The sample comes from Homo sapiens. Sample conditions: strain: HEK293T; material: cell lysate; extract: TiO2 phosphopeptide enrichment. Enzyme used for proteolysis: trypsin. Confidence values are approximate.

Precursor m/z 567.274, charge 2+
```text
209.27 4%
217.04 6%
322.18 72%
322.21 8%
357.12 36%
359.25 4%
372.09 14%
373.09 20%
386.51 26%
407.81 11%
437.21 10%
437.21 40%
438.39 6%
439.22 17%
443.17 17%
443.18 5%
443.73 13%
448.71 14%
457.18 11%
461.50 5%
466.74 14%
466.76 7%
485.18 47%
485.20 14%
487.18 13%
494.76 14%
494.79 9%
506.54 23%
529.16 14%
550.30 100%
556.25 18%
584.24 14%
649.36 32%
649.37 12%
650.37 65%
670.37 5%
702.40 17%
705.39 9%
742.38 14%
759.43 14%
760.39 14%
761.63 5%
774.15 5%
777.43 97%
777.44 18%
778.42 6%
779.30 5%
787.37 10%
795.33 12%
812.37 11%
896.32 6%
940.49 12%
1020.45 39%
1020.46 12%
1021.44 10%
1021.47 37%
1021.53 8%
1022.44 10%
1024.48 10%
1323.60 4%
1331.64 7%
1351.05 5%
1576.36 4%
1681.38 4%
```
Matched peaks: 322.18 y(2); 437.21 y(3); 550.30 y(4); 649.37 y(5); 777.43 y(6); 1020.46 y(7); 357.12 b(2); 485.18 b(3); 584.24 b(4); 812.37 b(6); 759.43 y(6)-H2O; 760.39 y(6)-NH3; 795.33 b(6)-NH3; 457.18 a(3); 556.25 a(4); 372.09 internal-Y[+79.9663]Q
Best match: IY[+79.9663]QVLDFR
Assignment confidence: confident
Molecular formula: C50H77N12O16P
Share of listed intensity explained: 46%
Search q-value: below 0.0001
Residues whose order the peaks leave open: F7-R8